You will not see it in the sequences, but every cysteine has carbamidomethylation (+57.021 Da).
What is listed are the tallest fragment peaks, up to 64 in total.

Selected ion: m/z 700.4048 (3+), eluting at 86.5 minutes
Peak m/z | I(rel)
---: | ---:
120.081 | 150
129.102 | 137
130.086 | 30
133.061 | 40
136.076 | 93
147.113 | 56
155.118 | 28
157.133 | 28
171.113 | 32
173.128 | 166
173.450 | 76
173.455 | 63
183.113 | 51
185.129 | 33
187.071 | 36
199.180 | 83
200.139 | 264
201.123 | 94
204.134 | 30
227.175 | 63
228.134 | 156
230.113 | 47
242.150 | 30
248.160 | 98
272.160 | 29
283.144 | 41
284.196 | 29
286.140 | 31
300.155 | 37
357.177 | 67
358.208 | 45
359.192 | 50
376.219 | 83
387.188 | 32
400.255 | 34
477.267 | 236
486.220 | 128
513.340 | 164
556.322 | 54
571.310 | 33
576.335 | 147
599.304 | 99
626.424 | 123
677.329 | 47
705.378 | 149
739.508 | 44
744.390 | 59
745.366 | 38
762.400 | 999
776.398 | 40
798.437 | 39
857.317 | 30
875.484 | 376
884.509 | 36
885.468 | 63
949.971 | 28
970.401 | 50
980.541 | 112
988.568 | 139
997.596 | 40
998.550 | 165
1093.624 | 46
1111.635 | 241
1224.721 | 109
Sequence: NLEEIKASLLLLGEVTQTK
How sure: very high, 99%
Next best: none
Mods: none
Theoretical neutral mass: 2098.1885 Da
Intensity explained: 80%
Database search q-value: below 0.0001
Protein's organism: Sulfurospirillum multivorans
Neutral mass: 2098.193 Da
Order taken from the database: N1-L2, K6-A7
Peaks accounted for:
129.10	y1-18
130.09	y1-17
147.11	y1
171.11	int LG
173.13	int SL-28
183.11	int SL-18
187.07	int GE
199.18	int LL-28
200.14	a2
201.12	int SL
227.18	int LL
228.13	b2
230.11	int TQ
248.16	y2
272.16	int ASL
284.20	int LLG
286.14	int GEV
300.16	int LGE
357.18	b3
358.21	y3-18
359.19	y3-17
376.22	y3
387.19	int GEVT
400.26	int IKAS
477.27	y4
486.22	b4
556.32	b10^2
571.31	a5
576.34	y5
599.30	b5
705.38	y6
744.39	y7-18
745.37	y7-17
762.40	y7
798.44	b7
875.48	y8
885.47	b8
980.54	b9-18
988.57	y9
998.55	b9
1093.62	b10-18
1111.64	b10
1224.72	b11

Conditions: Species in the dataset: Sulfurospirillum multivorans and Sulfurospirillum cavolei NBRC 109482. Sample details: material: cells; extract: crude extract, short SDS gel cleanup. Digested with trypsin. Spectra from Orbitrap Fusion, fragmentation method HCD.